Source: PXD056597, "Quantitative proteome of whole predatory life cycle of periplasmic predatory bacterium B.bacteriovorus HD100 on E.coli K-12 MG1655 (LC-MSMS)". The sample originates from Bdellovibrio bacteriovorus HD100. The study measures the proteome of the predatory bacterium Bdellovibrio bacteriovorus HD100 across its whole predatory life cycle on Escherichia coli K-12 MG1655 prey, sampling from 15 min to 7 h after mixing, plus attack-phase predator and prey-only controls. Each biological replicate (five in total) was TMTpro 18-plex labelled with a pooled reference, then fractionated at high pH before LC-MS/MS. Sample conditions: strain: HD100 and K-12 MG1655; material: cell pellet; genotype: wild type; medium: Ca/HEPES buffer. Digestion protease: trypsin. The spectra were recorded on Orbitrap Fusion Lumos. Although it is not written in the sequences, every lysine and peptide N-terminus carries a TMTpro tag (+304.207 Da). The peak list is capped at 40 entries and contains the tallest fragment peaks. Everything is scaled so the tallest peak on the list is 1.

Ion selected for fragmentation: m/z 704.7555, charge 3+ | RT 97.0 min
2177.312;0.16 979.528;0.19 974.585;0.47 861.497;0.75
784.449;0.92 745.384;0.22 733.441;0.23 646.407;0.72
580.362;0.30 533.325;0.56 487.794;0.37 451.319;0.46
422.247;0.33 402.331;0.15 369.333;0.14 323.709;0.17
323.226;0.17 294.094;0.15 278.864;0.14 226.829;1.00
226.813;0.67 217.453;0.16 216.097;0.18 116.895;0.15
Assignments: 216.097 (int. SQ), 451.319 (y1), 533.325 (b2), 580.362 (y2), 646.407 (b3), 733.441 (b4), 784.449 (y4), 861.497 (b5), 974.585 (b6)
Assignment: DLISQLIQLGFEK (very strong)
Modified residues: only the fixed ones
Elemental formula: C85[13C]14H164N18[15N]4O27
Calculated monoisotopic mass: 2111.2487 Da
Matched intensity: 52%
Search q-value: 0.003
Species: Bdellovibrio bacteriovorus